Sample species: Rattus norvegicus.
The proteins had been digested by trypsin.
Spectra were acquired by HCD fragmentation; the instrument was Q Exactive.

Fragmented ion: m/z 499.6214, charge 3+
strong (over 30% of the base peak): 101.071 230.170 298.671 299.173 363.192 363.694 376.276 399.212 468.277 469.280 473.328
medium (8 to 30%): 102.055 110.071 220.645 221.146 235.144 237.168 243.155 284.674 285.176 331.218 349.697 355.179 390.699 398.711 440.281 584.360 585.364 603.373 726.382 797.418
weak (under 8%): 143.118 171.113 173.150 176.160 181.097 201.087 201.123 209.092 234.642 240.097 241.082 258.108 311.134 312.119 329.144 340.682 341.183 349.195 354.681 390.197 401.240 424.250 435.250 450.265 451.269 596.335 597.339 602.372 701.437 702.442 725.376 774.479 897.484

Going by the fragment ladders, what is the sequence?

Precursor (3+) at m/z 499.6214: neutral mass 1495.842 Da.

y ladder from the C-terminus, baseline water + proton = 19.018:
y1 376.276: +357.258 = K(+229.16)
y2 473.328: +97.052 = P
y3 602.372: +129.044 = E
y4 701.437: +99.065 = V
Intact peptide (MH+) less the final y ion: 795.41 = an unassigned stretch

The b ions, taken from the N-terminus, build up from a proton (1.007):
b1 331.218: +330.211 = T with the terminal +229.16
b2 468.277: +137.059 = H
b3 596.335: +128.058 = Q
b4 725.376: +129.041 = E

Across the two ladders, b 725.376 to the complement of y 701.437: 71.04 = A

Sequence matched: (tmt)-THQEAVEPK(tmt) (theoretical mass 1495.840 Da).

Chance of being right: 99%
Peaks accounted for:
473.328,y2
468.277,b2
376.276,y1
298.671,b3^2
363.192,b4^2
230.170,whole tag
101.071,immonium Q
398.711,b5^2
237.168,y2^2
331.218,b1
584.360,y3-H2O
440.281,a2
110.071,immonium H
102.055,immonium E
602.372,y3
329.144,int(QEA)
596.335,b3
725.376,b4
390.197,b5-NH3^2
450.265,b2-H2O
234.642,b2^2
354.681,b4-NH3^2
701.437,y4
311.134,int(QEA-H2O)